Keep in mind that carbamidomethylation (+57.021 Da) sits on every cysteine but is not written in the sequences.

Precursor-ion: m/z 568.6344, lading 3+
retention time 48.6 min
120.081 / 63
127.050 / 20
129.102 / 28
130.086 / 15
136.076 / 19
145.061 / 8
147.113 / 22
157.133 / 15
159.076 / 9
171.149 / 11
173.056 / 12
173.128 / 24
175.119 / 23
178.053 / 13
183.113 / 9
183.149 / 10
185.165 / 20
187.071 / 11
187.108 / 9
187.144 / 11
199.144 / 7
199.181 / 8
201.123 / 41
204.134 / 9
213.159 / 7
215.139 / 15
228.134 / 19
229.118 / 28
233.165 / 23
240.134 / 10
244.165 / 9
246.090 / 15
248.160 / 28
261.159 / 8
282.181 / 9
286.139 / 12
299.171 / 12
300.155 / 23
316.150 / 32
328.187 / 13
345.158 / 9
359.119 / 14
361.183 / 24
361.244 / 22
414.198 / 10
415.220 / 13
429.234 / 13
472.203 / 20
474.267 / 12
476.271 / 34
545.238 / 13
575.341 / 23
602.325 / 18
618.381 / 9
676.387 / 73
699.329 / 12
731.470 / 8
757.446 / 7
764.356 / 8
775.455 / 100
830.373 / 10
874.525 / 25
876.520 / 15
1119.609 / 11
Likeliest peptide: GDIDAINMVVTVDLTK 0.99
Formula: C73H126N18O26S
Precursor error: +0.1 ppm
Bonds covered: 13 of 15
Species: Coprothermobacter proteolyticus
Precursor neutral mass: 1702.881 Da
Fragment assignments: 147.113 y1; 248.160 y2; 361.244 y3; 476.271 y4; 575.341 y5; 676.387 y6; 775.455 y7; 874.525 y8; 1119.609 y10; 173.056 b2; 286.139 b3; 472.203 b5; 699.329 b7; 830.373 b8; 129.102 y1-H2O; 130.086 y1-NH3; 757.446 y7-H2O; 145.061 a2; 299.171 internal AIN; 300.155 internal IDA; 316.150 internal TVD; 328.187 internal VDL; 345.158 internal NMV; 414.198 internal DAIN; 415.220 internal VTVD; 429.234 internal TVDL

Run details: Conditions of this sample: organism: SEM1b microbial consortium (Ruminiclostridium thermocellum, Coprothermobacter proteolyticus, Methanothermobacter thermautotrophicus and others); material: cells from culture; medium: spruce cellulose medium; time: 13 h. The sample was digested using trypsin. Spectra from Q Exactive, fragmentation method HCD.